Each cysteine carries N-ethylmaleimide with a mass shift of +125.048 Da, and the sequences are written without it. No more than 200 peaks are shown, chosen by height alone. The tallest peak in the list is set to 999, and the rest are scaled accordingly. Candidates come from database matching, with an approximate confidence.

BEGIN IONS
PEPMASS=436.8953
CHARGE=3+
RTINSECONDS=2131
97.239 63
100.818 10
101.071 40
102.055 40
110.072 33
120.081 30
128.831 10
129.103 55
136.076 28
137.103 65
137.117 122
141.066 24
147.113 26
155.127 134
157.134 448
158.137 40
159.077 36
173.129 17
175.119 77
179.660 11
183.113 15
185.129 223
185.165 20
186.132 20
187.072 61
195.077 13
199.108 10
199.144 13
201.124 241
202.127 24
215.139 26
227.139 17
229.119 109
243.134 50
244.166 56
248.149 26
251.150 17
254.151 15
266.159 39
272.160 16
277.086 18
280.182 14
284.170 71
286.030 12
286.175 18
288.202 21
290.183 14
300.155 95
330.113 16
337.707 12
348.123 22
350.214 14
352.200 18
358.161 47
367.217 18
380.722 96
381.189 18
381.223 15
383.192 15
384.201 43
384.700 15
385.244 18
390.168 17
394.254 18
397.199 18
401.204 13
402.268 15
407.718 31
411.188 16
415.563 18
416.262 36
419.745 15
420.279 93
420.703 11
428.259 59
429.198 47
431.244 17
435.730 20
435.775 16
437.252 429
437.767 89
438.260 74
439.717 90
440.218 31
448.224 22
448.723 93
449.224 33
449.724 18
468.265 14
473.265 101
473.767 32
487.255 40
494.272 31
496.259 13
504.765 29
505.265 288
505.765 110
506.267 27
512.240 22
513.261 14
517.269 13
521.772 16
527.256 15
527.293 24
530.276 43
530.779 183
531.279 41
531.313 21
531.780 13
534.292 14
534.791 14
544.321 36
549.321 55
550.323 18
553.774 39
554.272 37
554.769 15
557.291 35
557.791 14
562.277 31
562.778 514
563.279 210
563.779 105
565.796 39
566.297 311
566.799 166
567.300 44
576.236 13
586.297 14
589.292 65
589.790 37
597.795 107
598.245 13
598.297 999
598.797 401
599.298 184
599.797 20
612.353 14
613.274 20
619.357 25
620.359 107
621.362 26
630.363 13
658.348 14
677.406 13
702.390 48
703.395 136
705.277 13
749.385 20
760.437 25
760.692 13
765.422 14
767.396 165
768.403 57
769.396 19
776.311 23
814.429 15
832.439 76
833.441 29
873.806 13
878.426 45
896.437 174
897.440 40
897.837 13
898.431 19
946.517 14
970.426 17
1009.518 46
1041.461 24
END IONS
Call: IADLEM(+15.99)AEK(+8.01)EK(+8.01) [0.99]
Mods: oxidation on M6, a heavy SILAC label on K9 and a heavy SILAC label on K11 | Mass error: +2.1 ppm | Share of listed intensity explained: 73% | Cleavages seen: 10 of 10 | Observed mass: 1307.664 Da | Residues the ladder does not order: none
Peaks accounted for: 102.055 -> E immonium, 137.117 -> y1-H2O, 155.127 -> y1, 157.134 -> a2, 158.137 -> a2 iso1, 159.077 -> int. AD-CO, 185.129 -> b2, 186.132 -> b2 iso1, 187.072 -> int. AD, 201.124 -> int. DL-CO, 202.127 -> int. DL-CO iso1, 215.139 -> int. LE-CO, 229.119 -> int. DL, 243.134 -> int. LE, 266.159 -> y2-H2O, 272.160 -> a3, 277.086 -> int. EM(+15.99), 284.170 -> y2, 300.155 -> b3, 330.113 -> int. EM(+15.99)A-H2O, 348.123 -> int. EM(+15.99)A, 352.200 -> y6-CH4SO 2+, 358.161 -> int. DLE, 384.201 -> y6 2+, 384.700 -> y6 2+ iso1, 390.168 -> int. LEM(+15.99), 402.268 -> y3-H2O, 415.563 -> parent-CH4SO 3+, 420.279 -> y3, 429.198 -> int. ADLE, 439.717 -> y7-H2O 2+, 440.218 -> y7-H2O 2+ iso1, 448.723 -> y7 2+, 449.224 -> y7 2+ iso1, 449.724 -> y7 2+ iso2, 473.265 -> y8-CH4SO 2+, 473.767 -> y8-CH4SO 2+ iso1, 496.259 -> y8-H2O 2+, 505.265 -> y8 2+, 505.765 -> y8 2+ iso1, 506.267 -> y8 2+ iso2, 513.261 -> b9 2+, 530.779 -> y9-CH4SO 2+, 531.279 -> y9-CH4SO 2+ iso1, 531.313 -> y4-H2O, 531.780 -> y9-CH4SO 2+ iso2, 549.321 -> y4, 550.323 -> y4 iso1, 553.774 -> y9-H2O 2+, 554.272 -> y9-H2O 2+ iso1, 554.769 -> y9-H2O 2+ iso2, 562.778 -> y9 2+, 563.279 -> y9 2+ iso1, 563.779 -> y9 2+ iso2, 566.297 -> y10-CH4SO 2+, 566.799 -> y10-CH4SO 2+ iso1, 567.300 -> y10-CH4SO 2+ iso2, 589.292 -> y10-H2O 2+, 589.790 -> y10-H2O 2+ iso1, 598.297 -> y10 2+, 598.797 -> y10 2+ iso1, 599.298 -> y10 2+ iso2, 599.797 -> y10 2+ iso3, 620.359 -> y5, 621.362 -> y5 iso1, 703.395 -> y6-CH4SO, 749.385 -> y6-H2O, 767.396 -> y6, 768.403 -> y6 iso1, 832.439 -> y7-CH4SO, 833.441 -> y7-CH4SO iso1, 878.426 -> y7-H2O, 896.437 -> y7, 897.440 -> y7 iso1, 1009.518 -> y8

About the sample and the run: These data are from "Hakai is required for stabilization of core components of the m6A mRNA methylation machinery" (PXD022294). Species sampled: Drosophila melanogaster. Conditions of this sample: strain: S2R+; material: cells; silac mix: Hakai knockdown (heavy) vs lacZ control knockdown (light), forward. Digest: trypsin. MS2 spectra: HCD, acquired on Q Exactive Plus.